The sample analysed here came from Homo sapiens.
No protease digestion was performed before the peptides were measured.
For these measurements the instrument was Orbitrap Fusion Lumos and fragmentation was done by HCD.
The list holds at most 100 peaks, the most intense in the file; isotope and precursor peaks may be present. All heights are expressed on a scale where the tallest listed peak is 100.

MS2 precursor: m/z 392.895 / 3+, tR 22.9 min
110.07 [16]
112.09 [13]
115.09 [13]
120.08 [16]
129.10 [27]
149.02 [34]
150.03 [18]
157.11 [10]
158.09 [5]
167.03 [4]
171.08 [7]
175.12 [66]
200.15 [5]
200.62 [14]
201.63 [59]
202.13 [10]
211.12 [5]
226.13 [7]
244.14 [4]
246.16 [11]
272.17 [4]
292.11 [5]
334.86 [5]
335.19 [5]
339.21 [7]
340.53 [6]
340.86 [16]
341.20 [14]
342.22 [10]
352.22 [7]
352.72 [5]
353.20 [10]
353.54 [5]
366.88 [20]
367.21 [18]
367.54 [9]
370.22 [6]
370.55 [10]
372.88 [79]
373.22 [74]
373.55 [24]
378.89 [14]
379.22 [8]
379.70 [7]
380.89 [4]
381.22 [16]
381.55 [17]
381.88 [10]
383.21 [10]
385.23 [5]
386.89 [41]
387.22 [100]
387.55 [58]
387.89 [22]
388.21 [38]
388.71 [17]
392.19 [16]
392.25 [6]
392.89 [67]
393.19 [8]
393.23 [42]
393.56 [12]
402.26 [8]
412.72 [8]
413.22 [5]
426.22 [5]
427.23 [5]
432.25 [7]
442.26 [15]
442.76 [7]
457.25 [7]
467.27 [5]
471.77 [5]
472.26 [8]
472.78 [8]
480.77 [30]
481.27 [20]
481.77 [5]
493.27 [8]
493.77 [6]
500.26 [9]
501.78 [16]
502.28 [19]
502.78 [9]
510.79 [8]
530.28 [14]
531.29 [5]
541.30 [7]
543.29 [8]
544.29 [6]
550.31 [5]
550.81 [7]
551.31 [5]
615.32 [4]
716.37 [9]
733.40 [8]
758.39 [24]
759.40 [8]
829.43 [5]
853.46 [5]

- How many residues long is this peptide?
  Residue count: 9.

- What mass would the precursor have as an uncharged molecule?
  1175.663 Da, found by subtracting 1.00728 from the m/z and multiplying the difference by 3.

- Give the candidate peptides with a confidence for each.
  #1 RSRFLDARR (99%)

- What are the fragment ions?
  175.12 is y1, 402.26 is y3, 201.63 is y3++, 467.27 is y7++, 510.79 is y8++, 340.86 is y8+++, 244.14 is b2, 200.62 is b3++, 388.21 is b6++, 501.78 is b8++, 157.11 is y1-H2O, 158.09 is y1-NH3, 385.23 is y3-NH3, 500.26 is y4-NH3, 226.13 is b2-H2O, 383.21 is b3-NH3, 530.28 is b4-NH3, 758.39 is b6-NH3, 379.70 is b6-NH3++, 829.43 is b7-NH3, 493.27 is b8-NH3++, 386.89 is prec-H2O+++, 387.22 is prec-NH3+++, 392.89 is prec+++, 112.09 is immonium R-NH3, 120.08 is immonium F, 202.13 is y3++ isotope, 341.20 is y8+++ isotope, 387.55 is prec-NH3+++ isotope, 387.89 is prec-NH3+++ 2nd isotope, 388.71 is b6++ isotope, 393.23 is prec+++ isotope, 393.56 is prec+++ 2nd isotope, 493.77 is b8-NH3++ isotope, 502.28 is b8++ isotope, 531.29 is b4-NH3 isotope, 759.40 is b6-NH3 isotope